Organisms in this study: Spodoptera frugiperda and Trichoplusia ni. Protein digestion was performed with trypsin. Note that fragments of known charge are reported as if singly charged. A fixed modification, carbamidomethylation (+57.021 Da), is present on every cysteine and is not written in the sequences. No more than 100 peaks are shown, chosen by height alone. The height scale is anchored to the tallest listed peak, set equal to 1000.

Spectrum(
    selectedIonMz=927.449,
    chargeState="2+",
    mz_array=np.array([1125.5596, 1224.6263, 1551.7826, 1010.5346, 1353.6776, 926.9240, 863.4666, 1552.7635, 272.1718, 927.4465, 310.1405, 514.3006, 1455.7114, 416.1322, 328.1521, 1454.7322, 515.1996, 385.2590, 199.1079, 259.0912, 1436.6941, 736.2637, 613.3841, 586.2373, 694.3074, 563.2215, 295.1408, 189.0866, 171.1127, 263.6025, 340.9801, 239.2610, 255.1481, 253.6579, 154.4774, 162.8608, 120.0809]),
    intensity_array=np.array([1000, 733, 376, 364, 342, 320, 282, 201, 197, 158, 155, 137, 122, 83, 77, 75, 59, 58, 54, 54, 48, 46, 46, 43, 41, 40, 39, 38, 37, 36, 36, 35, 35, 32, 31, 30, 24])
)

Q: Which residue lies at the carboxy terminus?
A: Arginine, R.

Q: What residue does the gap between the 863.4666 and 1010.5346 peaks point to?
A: Delta = 147.0680; match: phenylalanine (F) (residue mass 147.0684).

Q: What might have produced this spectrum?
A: TSNPTEVDFSYVEIPR
How sure: confident
Could also be: n/a

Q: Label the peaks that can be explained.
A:
m/z 272.1718: y2
m/z 385.2590: y3
m/z 514.3006: y4
m/z 863.4666: y7
m/z 1010.5346: y8
m/z 1125.5596: y9
m/z 1224.6263: y10
m/z 1353.6776: y11
m/z 1454.7322: y12
m/z 1551.7826: y13
m/z 189.0866: b2
m/z 255.1481: y2-17
m/z 1436.6941: y12-18
m/z 171.1127: internal PT-28
m/z 199.1079: internal PT
m/z 310.1405: internal PTE-18
m/z 328.1521: internal PTE
m/z 120.0809: immonium F

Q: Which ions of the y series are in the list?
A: y2, y3, y4, y7, y8, y9, y10, y11, y12 and y13.